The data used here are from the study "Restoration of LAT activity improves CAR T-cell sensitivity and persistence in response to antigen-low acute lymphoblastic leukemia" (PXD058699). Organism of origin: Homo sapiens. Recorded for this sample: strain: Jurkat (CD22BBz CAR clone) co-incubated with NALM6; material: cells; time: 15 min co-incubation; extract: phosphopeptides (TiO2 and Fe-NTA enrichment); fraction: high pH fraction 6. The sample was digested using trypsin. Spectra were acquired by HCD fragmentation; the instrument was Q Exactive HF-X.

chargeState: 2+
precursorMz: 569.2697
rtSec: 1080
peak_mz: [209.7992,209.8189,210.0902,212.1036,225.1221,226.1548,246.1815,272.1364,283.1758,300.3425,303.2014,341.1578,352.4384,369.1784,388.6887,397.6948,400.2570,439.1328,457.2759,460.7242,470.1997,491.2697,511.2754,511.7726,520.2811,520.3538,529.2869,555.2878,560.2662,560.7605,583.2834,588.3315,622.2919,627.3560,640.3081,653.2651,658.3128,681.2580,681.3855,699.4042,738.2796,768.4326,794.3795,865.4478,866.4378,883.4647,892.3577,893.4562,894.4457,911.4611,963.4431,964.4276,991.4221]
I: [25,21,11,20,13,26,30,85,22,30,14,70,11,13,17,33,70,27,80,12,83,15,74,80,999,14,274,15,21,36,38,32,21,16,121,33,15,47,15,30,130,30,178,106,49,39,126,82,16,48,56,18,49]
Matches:
  RDS(ph)ELGPGVK, almost certain, 99%
Modifications: phosphorylation on S3
Calculated mass: 1136.5227 Da
Species: Homo sapiens
Labelled peaks: 212.1036 (internal GPG), 246.1815 (y2), 272.1364 (b2), 303.2014 (y3), 341.1578 (b3-H3PO4), 369.1784 (b7-H3PO4++), 397.6948 (b8-H3PO4++), 400.2570 (y4), 439.1328 (b3), 457.2759 (y5), 470.1997 (b4-H3PO4), 520.2811 (p-H3PO4++), 560.2662 (p-H2O++), 560.7605 (p-NH3++), 583.2834 (b5-H3PO4), 640.3081 (b6-H3PO4), 653.2651 (a5), 681.2580 (b5), 681.3855 (y7-H2O), 699.4042 (y7), 738.2796 (b6), 768.4326 (y8-H3PO4), 794.3795 (b8-H3PO4), 892.3577 (b8), 893.4562 (b9-H3PO4), 991.4221 (b9)